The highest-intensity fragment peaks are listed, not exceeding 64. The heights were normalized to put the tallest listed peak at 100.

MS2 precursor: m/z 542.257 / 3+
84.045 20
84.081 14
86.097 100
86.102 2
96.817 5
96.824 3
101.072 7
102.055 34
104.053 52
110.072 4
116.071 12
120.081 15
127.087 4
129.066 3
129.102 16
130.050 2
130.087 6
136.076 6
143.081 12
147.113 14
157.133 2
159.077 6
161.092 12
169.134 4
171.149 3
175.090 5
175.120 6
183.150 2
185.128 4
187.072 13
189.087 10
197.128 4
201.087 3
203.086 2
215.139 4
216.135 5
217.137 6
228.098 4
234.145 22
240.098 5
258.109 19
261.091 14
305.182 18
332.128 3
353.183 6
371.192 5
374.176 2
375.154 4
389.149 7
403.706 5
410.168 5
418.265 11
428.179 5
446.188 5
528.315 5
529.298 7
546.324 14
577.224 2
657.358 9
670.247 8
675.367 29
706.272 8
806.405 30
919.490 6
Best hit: STGEAMELMEQLASK [very strong, 99%]
Formula: C66H113N17O26S2 | Share of listed intensity explained: 84% | Backbone bonds with an ion: 12 of 14 | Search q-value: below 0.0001 | Protein: Multidrug efflux pump subunit AcrB (acrB, P31224) | Residues: 836-850 | Species: Escherichia coli
Peaks accounted for: 147.11: y1 +K | 234.15: y2 +S | 305.18: y3 +A | 418.27: y4 +L | 546.32: y5 +Q | 675.37: y6 +E | 806.41: y7 +M | 403.71: y7^2+ | 919.49: y8 +L | 189.09: b2 +ST | 375.15: b4 +GE | 446.19: b5 +A | 577.22: b6 +M | 706.27: b7 +E | 129.10: y1-18 | 130.09: y1-17 | 216.14: y2-18 | 528.32: y5-18 | 529.30: y5-17 | 657.36: y6-18 | 228.10: b3-18 | 428.18: b5-18 | 161.09: a2 | 157.13: internal-LA-28 | 159.08: internal-TG | 175.09: internal-AM-28 | 185.13: internal-LA | 187.07: internal-GE | 201.09: internal-EA | 203.09: internal-AM | 240.10: internal-EQ-18 | 258.11: internal-EQ | 261.09: internal-ME | 332.13: internal-EAM | 353.18: internal-EQL-18 | 371.19: internal-EQL | 374.18: internal-MEL | 389.15: internal-MEQ | 84.05: E-18 immonium | 84.08: K-17 immonium | 86.10: L/I immonium | 101.07: Q immonium | 102.06: E immonium | 104.05: M immonium

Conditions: Taxon: Escherichia coli. Sample details: strain: K-12; material: cell pellet; medium: M9 minimal medium with glucose. Digestion enzyme: trypsin. The instrument in this experiment was Q Exactive Plus; ions were fragmented by HCD.